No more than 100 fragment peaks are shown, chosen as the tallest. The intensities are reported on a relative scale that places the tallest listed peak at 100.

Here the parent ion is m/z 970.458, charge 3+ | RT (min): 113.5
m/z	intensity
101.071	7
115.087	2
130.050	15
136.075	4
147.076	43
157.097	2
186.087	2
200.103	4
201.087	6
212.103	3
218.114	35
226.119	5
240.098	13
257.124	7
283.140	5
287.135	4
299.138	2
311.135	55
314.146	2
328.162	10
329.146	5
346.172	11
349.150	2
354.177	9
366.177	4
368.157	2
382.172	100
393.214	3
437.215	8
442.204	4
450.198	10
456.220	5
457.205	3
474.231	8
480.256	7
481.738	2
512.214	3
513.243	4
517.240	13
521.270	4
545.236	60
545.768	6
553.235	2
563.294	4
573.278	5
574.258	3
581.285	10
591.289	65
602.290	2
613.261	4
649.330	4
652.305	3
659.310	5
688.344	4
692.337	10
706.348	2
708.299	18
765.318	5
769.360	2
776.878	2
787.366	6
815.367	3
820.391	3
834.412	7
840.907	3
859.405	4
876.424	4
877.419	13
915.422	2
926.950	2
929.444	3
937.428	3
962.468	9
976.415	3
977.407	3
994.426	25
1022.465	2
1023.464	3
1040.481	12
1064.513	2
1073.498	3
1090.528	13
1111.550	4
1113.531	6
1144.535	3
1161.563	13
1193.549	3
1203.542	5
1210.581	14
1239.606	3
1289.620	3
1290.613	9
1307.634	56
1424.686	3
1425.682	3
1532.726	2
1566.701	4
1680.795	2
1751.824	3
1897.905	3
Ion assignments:
147.076	y1 +Q
218.114	y2 +A
346.172	y3 +Q
474.231	y4 +Q
602.290	y5 +Q
659.310	y6 +G
787.366	y7 +Q
915.422	y8 +Q
1113.531	y10 +PT
1210.581	y11 +P
1307.634	y12 +P
1897.905	y19
329.146	b3 +Q(+0.98)QA
130.050	y1-NH3
200.103	y2-H2O
201.087	y2-NH3
328.162	y3-H2O
456.220	y4-H2O
457.205	y4-NH3
1193.549	y11-NH3
1289.620	y12-H2O
1290.613	y12-NH3
240.098	b2-H2O
311.135	b3-H2O
382.172	b4-H2O
545.236	b5-H2O
708.299	b6-H2O
765.318	b7-H2O
994.426	b9-H2O
186.087	internal GQ
212.103	internal GPG
226.119	internal PQ
257.124	internal QQ
283.140	internal GPQ
287.135	internal GQT
314.146	internal QQG
349.150	internal YGQ
366.177	internal PGPGG
393.214	internal PPPT
437.215	internal PGGPQ
442.204	internal QQGQ
450.198	internal YGQT
512.214	internal YYGQ
521.270	internal PPPTQ
649.330	internal PPPTQQ
101.071	Imm-Q
136.075	Imm-Y
Candidate: Q(+0.98)QAAYYGQTPGPGGPQPPPTQQGQQQAQ
Certainty: very likely, 85%
Could also be: QQAAYYGQTPGPGGPQPPPTQQGQQQAQ with an M+1 precursor (long shot, 15%)
Modified residues: deamidation on Q1
Monoisotopic mass: 2908.3376 Da
Protein match: Far upstream element-binding protein 2 (KHSRP, Q92945)
Organism: Homo sapiens
Observed mass: 2908.352 Da
Residues whose order the peaks leave open: Q1-A3, A4-T9, P10-Q16, P19-T20

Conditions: Taxonomy: Homo sapiens. Conditions of this sample: material: cells; strain: 143B.TK- and its rho0 derivative (mixed); method: SILAC labelling, Q Exactive; silac mix: rho0 cells versus parental 143B.TK- cells. MS2 fragmentation method: HCD.